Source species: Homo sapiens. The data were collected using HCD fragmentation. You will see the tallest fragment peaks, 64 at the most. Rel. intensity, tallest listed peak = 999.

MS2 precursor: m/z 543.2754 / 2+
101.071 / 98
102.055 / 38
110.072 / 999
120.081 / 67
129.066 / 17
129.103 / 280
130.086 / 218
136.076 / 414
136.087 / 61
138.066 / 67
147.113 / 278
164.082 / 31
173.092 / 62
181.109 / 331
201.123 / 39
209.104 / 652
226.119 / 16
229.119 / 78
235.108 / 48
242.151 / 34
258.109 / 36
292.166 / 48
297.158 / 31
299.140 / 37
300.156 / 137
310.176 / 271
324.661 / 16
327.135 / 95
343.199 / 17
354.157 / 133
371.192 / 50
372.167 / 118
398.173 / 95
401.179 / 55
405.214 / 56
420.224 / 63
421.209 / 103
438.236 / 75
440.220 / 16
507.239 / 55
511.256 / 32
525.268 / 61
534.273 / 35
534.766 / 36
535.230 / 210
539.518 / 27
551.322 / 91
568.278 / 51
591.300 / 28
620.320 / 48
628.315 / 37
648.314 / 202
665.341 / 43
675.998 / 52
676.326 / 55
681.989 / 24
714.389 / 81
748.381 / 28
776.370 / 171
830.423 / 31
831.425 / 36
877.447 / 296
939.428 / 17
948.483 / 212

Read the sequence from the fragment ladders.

Neutral mass 1084.536 Da (precursor m/z 543.2754, 2+).

y ladder as read from the C-terminus, with water plus a proton (19.018) as the base:
y1 147.113: +128.095 = K
y2 310.176: +163.063 = Y
y3 438.236: +128.060 = Q
y4 551.322: +113.086 = L/I
y5 714.389: +163.067 = Y
y6 877.447: +163.058 = Y
y7 948.483: +71.036 = A
Remaining mass between the last y ion and MH+: 137.06 = H

b series, N-terminal residue first, counted from a proton (1.007):
b2 209.104: +208.097 = a gap consistent with A + H
b3 372.167: +163.063 = Y
b4 535.230: +163.063 = Y
b5 648.314: +113.084 = L/I
b6 776.370: +128.056 = Q
b7 939.428: +163.058 = Y
What is left from the last b ion to MH+ less water: 128.10 = K

The match is the peptide HAYYLQYK. Its calculated mass is 1084.534 Da. These steps cannot tell L from I.

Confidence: 99%
Assignments:
imm Q	101.071
imm H	110.072
y1-H2O+	129.103
y1-NH3+	130.086
imm Y	136.076
y1+	147.113
a2+	181.109
b2+	209.104
AY internal	235.108
LQ internal	242.151
y2-H2O+	292.166
YY-CO internal	299.140
y2+	310.176
b5++	324.661
YY internal	327.135
b3-H2O+	354.157
b3+	372.167
AYY internal	398.173
YLQ internal	405.214
y3-H2O+	420.224
y3-NH3+	421.209
y3+	438.236
YYL internal	440.220
a4+	507.239
AYYL internal	511.256
p-H2O++	534.273
p-NH3++	534.766
b4+	535.230
y4+	551.322
YYLQ internal	568.278
a5+	620.320
b5+	648.314
y5+	714.389
a6+	748.381
b6+	776.370
y6+	877.447
b7+	939.428
y7+	948.483